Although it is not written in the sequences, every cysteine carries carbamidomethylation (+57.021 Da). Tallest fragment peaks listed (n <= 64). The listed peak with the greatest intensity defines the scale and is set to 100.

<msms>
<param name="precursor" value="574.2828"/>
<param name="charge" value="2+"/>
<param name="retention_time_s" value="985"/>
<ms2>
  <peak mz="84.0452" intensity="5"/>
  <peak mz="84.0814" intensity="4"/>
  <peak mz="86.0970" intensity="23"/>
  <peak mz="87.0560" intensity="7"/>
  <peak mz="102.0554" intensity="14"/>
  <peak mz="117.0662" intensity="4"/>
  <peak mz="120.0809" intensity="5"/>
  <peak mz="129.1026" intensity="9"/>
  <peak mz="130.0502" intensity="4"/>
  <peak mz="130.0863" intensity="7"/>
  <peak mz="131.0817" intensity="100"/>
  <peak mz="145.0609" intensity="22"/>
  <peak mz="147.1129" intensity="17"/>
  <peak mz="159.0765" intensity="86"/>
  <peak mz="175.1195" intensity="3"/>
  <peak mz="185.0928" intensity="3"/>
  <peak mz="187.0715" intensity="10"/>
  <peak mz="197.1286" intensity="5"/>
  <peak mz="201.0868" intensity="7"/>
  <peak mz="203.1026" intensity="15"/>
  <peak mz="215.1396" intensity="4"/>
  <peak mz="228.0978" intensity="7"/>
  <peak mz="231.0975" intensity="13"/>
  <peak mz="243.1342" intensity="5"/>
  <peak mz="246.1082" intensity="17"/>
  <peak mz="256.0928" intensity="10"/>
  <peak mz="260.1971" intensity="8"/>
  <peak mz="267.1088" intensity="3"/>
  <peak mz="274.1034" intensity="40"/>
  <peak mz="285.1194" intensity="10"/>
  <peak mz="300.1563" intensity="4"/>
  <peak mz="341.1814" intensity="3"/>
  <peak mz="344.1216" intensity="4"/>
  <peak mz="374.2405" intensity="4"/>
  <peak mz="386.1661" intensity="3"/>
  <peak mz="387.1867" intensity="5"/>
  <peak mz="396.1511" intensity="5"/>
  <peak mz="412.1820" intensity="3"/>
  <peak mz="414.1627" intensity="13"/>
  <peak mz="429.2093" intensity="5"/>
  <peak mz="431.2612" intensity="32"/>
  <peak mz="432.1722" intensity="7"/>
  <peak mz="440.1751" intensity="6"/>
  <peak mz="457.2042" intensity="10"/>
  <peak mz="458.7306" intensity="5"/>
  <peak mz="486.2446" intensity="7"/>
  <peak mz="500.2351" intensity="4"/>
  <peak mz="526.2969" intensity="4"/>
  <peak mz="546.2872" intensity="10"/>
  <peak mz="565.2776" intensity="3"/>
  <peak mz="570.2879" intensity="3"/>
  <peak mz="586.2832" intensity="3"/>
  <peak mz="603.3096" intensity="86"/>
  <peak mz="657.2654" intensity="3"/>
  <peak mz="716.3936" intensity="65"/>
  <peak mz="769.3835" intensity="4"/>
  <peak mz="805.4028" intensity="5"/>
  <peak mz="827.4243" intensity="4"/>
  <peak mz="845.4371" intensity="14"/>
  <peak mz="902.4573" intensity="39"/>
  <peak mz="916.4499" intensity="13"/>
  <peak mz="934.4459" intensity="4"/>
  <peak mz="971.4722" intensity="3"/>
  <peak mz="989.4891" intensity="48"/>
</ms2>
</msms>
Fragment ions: y1 147.1129; y2 260.1971; y3 374.2405; y4 431.2612; y5 546.2872; y6 603.3096; y7 716.3936; y8 845.4371; y9 902.4573; y10 989.4891; b2 159.0765; b3 246.1082; b5 432.1722; y1-H2O 129.1026; y1-NH3 130.0863; y6-NH3 586.2832; y8-H2O 827.4243; y10-H2O 971.4722; y10-H2O 2+ 486.2446; b3-H2O 228.0978; b4-H2O 285.1194; b5-H2O 414.1627; a2 131.0817; precursor-H2O 2+ 565.2776; int(SG-CO) 117.0662; int(SG) 145.0609; int(GE) 187.0715; int(EL-CO) 215.1396; int(EL) 243.1342; int(SGE-H2O) 256.0928; int(SGE) 274.1034; int(GEL) 300.1563; int(GN[Deamidated]GN) 344.1216; int(SGEL) 387.1867; Imm-E-H2O 84.0452; Imm-K-NH3 84.0814; Imm-L/I 86.0970; Imm-N 87.0560; Imm-E 102.0554
Plausible peptides: {"SASGELGN[Deamidated]GNIK": 0.99}
Calculated monoisotopic mass: 1146.5517 Da
Intensity explained: 85%
Bonds covered: 10 of 11
Source protein: Proliferating cell nuclear antigen (PCNA, P12004)
Taxon: Homo sapiens
Observed mass: 1146.551 Da
Residues whose order the peaks leave open: S1-A2

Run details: Organism of origin: Homo sapiens. Sample details: run type: fraction series; strain: Hep3B; material: cells; health: hepatocellular carcinoma; method: Q Exactive, data-dependent LC-MS/MS; fraction: fraction 15. MS2 fragmentation method: HCD.